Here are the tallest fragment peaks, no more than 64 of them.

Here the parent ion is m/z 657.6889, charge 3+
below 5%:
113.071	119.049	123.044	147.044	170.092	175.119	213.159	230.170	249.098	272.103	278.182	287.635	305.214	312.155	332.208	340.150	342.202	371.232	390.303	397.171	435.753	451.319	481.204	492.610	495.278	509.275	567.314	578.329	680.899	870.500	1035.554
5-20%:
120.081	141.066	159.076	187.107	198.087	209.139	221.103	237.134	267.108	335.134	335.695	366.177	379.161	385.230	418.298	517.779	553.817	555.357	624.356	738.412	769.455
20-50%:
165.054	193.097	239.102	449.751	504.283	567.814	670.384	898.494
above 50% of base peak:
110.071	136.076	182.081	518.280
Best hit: (+304.21)-LHDVEHVLIDVGTGY - 99%
Modified residues: a TMTpro tag on the N-terminus
Calculated monoisotopic mass: 1970.0434 Da
Bonds covered: 14 of 14
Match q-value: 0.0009
Source protein: Prefoldin subunit 5 (PFDN5, Q99471)
Protein positions: 76-90
Species: Homo sapiens
Precursor neutral mass: 1970.045 Da
Specificity: one end was not made by the enzyme
Peak identities: 110.071: Imm-H; 136.076: Imm-Y; 141.066: int GT-H2O; 159.076: int GT; 182.081: y1; 209.139: int HV-CO; 213.159: int VL; 237.134: int HV; 239.102: y2; 249.098: int EH-H2O; 267.108: int EH; 278.182: b2²⁺; 305.214: tag ion; 335.695: b3²⁺; 340.150: y3; 342.202: int LID; 366.177: int VEH; 379.161: y4-H2O; 385.230: b4²⁺; 390.303: a1; 397.171: y4; 418.298: b1; 449.751: b5²⁺; 481.204: int HDVE; 509.275: b6-H2O²⁺; 518.280: b6²⁺; 555.357: b2; 567.814: b7²⁺; 624.356: b8²⁺; 670.384: b3; 680.899: b9²⁺; 738.412: b10²⁺; 769.455: b4; 870.500: a5; 898.494: b5; 1035.554: b6

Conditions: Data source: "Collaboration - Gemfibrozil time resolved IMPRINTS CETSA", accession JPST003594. The specimen is from Homo sapiens. Sample details: strain: PC3; fraction: 7. Protein cleavage by trypsin. The measurements used Q Exactive as the mass spectrometer and HCD for fragmentation.